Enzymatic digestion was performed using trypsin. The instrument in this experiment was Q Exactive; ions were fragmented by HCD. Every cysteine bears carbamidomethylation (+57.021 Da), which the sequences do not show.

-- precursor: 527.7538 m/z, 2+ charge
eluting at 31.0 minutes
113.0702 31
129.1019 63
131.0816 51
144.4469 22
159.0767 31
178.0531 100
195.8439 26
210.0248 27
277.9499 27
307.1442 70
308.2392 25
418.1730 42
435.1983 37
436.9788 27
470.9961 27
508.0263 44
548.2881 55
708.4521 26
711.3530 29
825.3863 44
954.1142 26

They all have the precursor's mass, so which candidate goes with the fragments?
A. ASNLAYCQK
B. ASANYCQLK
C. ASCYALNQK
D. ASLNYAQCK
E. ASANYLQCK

E, sequence ASANYLQCK. Matching b and y ions: 2 for A, 4 for B, 1 for C, 3 for D and 6 for E.

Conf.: very strong
Fragment ions:
* 129.10 = y1-H2O
* 131.08 = a2
* 159.08 = b2
* 307.14 = y2
* 418.17 = y3-NH3
* 435.20 = y3
* 548.29 = y4
* 711.35 = y5
* 825.39 = y6